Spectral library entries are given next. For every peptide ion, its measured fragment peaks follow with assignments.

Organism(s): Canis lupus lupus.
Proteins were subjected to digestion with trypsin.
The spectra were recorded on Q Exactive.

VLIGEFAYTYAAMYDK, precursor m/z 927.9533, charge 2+
129.102  9 = y(1)-H2O
130.085  5 = y(1)-NH3
131.117  4
136.075  18 = imm Y
147.112  8 = y(1)
159.091  4
171.112  15 = int. IG
175.119  4
185.164  77 = a(2)
187.070  7 = int. GE
199.179  10 = int. LI-CO
213.159  100 = b(2)
219.112  5 = int. FA
227.175  8 = int. LI
255.143  4
262.138  17 = y(2)
270.181  5
274.121  7 = int. AAM
277.117  6 = int. EF
284.197  4 = int. LIG
286.138  9
300.154  23 = int. IGE
306.143  4 = int. YAA
326.242  4 = b(3)
334.139  14 = int. GEF
336.154  5 = int. AYT
383.264  7 = b(4)
399.222  12
405.173  12 = int. GEFA
407.191  7 = y(3)-H2O
413.236  4 = int. LIGE
419.225  4
425.201  23 = y(3)
433.207  5
447.220  7 = int. IGEF
484.311  4 = a(5)
512.306  5 = b(5)
518.261  4
520.221  4
538.230  4 = y(4)-H2O
546.290  6
556.241  26 = y(4)
568.240  4
570.253  5
617.323  6
627.278  29 = y(5)
641.291  5
669.279  4
698.313  28 = y(6)
770.353  4
788.365  4
861.378  26 = y(7)
903.387  4
910.377  8
962.424  41 = y(8)
974.421  5
1125.486  54 = y(9)
1196.522  44 = y(10)
1343.592  38 = y(11)
1472.629  9 = y(12)
1512.666  4
1529.652  54 = y(13)
1642.740  18 = y(14)
1644.757  5
How sure: 0.99

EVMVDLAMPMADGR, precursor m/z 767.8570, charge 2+
110.071  3
119.610  3
120.081  8
129.102  4
136.076  8
147.112  6
175.119  7 = y(1)
183.113  6
185.164  12
201.123  41 = a(2)
203.120  13 = int. VM-CO
211.108  7 = b(2)-H2O
213.159  16
229.097  4
229.118  71 = b(2)
231.116  11 = int. VM
232.140  40 = y(2)
245.128  5
300.157  9 = int. DLA
328.185  6 = int. VDL
342.147  19 = b(3)-H2O
346.142  31 = int. MVD
347.165  5 = y(3)
360.158  32 = b(3)
418.204  4 = y(4)
431.237  4
441.215  7 = b(4)-H2O
443.249  5
457.228  4
459.226  6 = b(4)
528.264  5
530.263  6
542.320  3
553.298  4
556.241  13 = b(5)-H2O
556.323  4
571.307  38
574.251  4 = b(5)
588.271  4
629.270  6 = y(6)-NH3
637.392  3
641.846  5
646.296  100 = y(6)
646.408  3
659.308  7
687.333  3 = b(6)
740.361  4 = b(7)-H2O
758.371  4 = b(7)
777.335  60 = y(7)
781.445  28
848.374  72 = y(8)
848.536  3
880.507  6
955.481  3
961.456  41 = y(9)
979.568  4
1076.483  87 = y(10)
1102.527  6
1108.602  6
1175.552  39 = y(11)
1209.666  5
1306.599  18 = y(12)
1307.585  7
1322.740  4
How sure: 0.99

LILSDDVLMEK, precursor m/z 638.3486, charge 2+
97.350  5
101.071  9
102.055  4 = imm E
110.071  5
120.081  27
127.087  4
129.102  10 = y(1)-H2O
136.076  13
141.101  11
147.112  12 = y(1)
157.133  7
169.096  18
169.133  7
173.128  7 = int. LS-CO
175.118  13
185.128  4
185.164  11 = int. VL-CO
187.107  7
197.128  7
199.180  100 = a(2)
200.139  4
201.122  9 = int. LS
213.159  7 = int. VL
227.175  42 = b(2)
228.133  4
229.118  6
244.165  4
245.130  4 = int. LM
249.122  5
276.155  6 = y(2)
293.667  8
296.196  5
316.166  10
341.217  6
374.203  4
407.194  14 = y(3)
417.160  8 = int. SDDV
431.178  5 = int. LSDD
502.254  4
520.277  13 = y(4)
523.271  7
530.246  11
547.269  4
586.330  25
602.358  4
619.347  7 = y(5)
641.743  5
643.326  5
657.366  21
717.374  7
734.373  6 = y(6)
770.445  6
772.394  26
788.422  8
849.406  16 = y(7)
885.465  8
935.501  8
936.431  30 = y(8)
962.493  4
1031.507  4 = y(9)-H2O
1049.515  50 = y(9)
1063.555  5
1109.552  5
1162.597  5 = y(10)
How sure: 0.99

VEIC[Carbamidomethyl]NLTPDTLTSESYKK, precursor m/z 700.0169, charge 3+
147.113  17 = y(1)
155.081  8
157.133  10
159.076  6
169.097  8
175.118  11
183.112  7
185.091  10 = int. PD-CO
185.128  8
187.143  6 = int. LT-CO
197.128  7 = int. LT-H2O
201.123  39 = a(2)
213.086  25 = int. PD
215.138  12 = int. LT
228.134  12 = int. NL
229.117  60 = b(2)
254.149  9 = y(4)-H2O(2+)
274.120  12 = int. IC[Carbamidomethyl]
275.080  21 = int. C[Carbamidomethyl]N
311.207  7
314.135  9 = int. TPD
326.171  8
329.181  7 = int. NLT
341.217  8
342.202  7 = b(3)
388.163  26 = int. IC[Carbamidomethyl]N
440.212  7
442.275  7
489.205  13
602.297  6
610.320  9
615.348  8
616.276  9 = b(5)
625.817  7 = y(11)-H2O(2+)
634.821  27 = y(11)(2+)
654.347  7 = y(5)
685.345  20 = y(12)(2+)
690.856  6
702.375  11
729.357  8 = b(6)
741.378  21 = y(6)
751.895  7
809.396  9
813.374  6 = b(7)-NH3
830.409  7 = b(7)
842.423  41 = y(7)
847.485  8
870.412  8 = y(15)-NH3(2+)
871.461  17
877.483  7
878.922  9 = y(15)(2+)
884.521  8
948.530  12
955.504  10 = y(8)
1056.561  15 = y(9)
1061.605  7
1074.617  7
1102.530  8
1171.581  13 = y(10)
1173.570  12
1219.630  6
1250.628  8 = y(11)-H2O
1268.634  100 = y(11)
1369.686  19 = y(12)
How sure: 0.99